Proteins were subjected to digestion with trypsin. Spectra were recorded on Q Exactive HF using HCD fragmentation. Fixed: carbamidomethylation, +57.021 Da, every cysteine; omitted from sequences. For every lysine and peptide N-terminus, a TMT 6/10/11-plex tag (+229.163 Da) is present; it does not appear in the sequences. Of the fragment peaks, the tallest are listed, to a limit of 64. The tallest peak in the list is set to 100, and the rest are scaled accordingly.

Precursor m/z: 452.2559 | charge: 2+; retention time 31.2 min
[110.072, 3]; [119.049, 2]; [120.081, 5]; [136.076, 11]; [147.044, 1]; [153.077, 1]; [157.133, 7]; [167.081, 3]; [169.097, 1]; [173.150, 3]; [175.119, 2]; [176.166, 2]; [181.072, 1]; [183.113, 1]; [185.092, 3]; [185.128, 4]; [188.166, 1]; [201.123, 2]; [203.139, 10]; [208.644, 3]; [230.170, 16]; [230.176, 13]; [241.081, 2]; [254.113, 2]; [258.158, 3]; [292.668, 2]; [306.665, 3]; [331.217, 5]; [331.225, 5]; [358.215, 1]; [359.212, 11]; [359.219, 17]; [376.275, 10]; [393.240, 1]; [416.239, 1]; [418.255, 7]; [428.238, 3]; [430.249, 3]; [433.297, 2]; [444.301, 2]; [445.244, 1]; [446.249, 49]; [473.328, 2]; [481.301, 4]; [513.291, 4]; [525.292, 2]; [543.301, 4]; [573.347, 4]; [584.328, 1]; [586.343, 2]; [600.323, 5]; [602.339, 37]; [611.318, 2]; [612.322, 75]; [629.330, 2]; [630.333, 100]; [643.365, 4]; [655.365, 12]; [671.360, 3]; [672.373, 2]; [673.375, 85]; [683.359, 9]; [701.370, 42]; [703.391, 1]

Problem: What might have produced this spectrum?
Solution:
1) ESPSAIA, 85%

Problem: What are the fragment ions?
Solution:
167.081 internal SP-H2O
185.092 internal SP
185.128 y2-H2O
203.139 y2
230.170 tag ion
331.217 a1
359.212 b1
418.255 a2
428.238 b2-H2O
446.249 b2
525.292 b3-H2O
543.301 b3
602.339 a4
612.322 b4-H2O
630.333 b4
673.375 a5
683.359 b5-H2O
701.370 b5